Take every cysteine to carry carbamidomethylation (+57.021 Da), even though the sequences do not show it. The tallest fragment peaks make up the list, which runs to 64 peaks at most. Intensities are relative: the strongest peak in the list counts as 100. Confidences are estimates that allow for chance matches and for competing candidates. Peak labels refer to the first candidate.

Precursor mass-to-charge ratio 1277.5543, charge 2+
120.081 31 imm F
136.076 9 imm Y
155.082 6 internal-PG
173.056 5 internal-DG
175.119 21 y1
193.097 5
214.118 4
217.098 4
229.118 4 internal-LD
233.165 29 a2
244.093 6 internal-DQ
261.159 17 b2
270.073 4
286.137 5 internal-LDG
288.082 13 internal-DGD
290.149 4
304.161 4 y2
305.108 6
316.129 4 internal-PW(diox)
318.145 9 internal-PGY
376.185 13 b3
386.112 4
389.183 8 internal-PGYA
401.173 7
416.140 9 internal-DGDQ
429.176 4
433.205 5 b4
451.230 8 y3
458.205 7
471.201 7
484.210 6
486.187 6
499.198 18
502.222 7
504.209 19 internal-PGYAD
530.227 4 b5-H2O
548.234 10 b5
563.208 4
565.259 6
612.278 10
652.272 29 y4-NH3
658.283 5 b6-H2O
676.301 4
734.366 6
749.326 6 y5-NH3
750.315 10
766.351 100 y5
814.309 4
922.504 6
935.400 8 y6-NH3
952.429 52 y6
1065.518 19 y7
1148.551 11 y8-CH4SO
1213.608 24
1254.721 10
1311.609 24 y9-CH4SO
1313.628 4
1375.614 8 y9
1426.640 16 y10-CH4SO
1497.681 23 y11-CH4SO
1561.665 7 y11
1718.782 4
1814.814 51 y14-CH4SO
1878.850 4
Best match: FLDGDQPGYADYM(ox)IWPW(diox)FER 90%
Mods: oxidation on M13 and dioxidation on W17
Precursor error: -0.3 ppm
Intensity explained: 76%
Backbone bonds with an ion: 12 of 19
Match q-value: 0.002
Observed mass: 2553.094 Da
Stretches of unproven order: F1-L2, Q6-Y9, A10-D11, Y12-M13, P16-W17

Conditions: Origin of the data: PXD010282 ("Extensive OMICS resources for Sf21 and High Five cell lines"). Organisms in this study: Spodoptera frugiperda and Trichoplusia ni. Sample details: strain: Sf21; material: cells; extract: tryptic peptides, high pH reversed-phase prefractionated; method: MaxQuant Andromeda peak list, HCD FTMS. Peptides were generated by digestion with trypsin. Fragments with a clear isotope pattern were recalculated as singly charged ions.